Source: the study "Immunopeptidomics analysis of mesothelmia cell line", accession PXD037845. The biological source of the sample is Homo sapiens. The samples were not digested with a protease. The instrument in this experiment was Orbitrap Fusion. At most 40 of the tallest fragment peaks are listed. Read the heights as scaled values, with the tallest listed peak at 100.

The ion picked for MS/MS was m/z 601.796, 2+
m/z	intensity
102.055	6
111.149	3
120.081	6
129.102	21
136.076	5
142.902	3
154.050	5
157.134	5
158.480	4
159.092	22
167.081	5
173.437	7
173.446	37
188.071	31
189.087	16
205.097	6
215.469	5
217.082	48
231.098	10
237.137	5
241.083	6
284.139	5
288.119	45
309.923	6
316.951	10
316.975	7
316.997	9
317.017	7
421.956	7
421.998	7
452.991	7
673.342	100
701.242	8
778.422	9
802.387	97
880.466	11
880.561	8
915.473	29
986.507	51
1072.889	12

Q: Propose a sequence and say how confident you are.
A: SEALEAGPRSW [99%]

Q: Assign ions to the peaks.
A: y6 (673.34), y7 (802.39), y9 (986.51), b2 (217.08), b3 (288.12), y8 (915.47), imm W (159.09), a2 (189.09), imm E (102.06), y1 (205.10)

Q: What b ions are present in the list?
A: b2 and b3.